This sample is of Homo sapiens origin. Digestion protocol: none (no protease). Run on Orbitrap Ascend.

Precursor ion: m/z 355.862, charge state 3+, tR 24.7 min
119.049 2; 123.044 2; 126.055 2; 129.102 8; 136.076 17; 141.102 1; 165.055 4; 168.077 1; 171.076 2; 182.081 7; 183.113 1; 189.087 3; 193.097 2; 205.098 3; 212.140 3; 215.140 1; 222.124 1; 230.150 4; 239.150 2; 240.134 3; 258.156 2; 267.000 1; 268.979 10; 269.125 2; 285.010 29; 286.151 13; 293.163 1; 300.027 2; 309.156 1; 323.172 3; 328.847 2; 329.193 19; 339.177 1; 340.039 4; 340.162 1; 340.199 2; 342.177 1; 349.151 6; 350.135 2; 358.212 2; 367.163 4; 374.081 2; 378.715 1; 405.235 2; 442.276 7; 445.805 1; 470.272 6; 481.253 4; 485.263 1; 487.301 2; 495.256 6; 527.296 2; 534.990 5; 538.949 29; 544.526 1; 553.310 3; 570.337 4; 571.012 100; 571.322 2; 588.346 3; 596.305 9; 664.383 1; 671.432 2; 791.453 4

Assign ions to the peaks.
y1 (182.081) | y3 (367.163) | y4 (495.256) | y5 (596.305) | b2 (286.151) | b4 (470.272) | b5 (571.322) | y3-H2O (349.151) | y3-NH3 (350.135) | b2-NH3 (269.125) | b3-H2O (339.177) | b3-NH3 (340.162) | b5-H2O (553.310) | b7-H2O²⁺ (405.235) | a2 (258.156) | a3 (329.193) | a4 (442.276) | internal TKQ-H2O (340.199) | internal TKQ (358.212) | Imm-Y (136.076)

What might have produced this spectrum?
REALTKQGY
Conf.: almost certain

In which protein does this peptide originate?
S-adenosyl-L-methionine-dependent tRNA 4-demethylwyosine synthase TYW1 (TYW1, Q9NV66), residues 361 to 369.

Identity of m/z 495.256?
The peak at m/z 495.256 is assigned to y4, which represents the last 4 residues (KQGY), charge 1+.

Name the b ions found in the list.
b2, b4 and b5.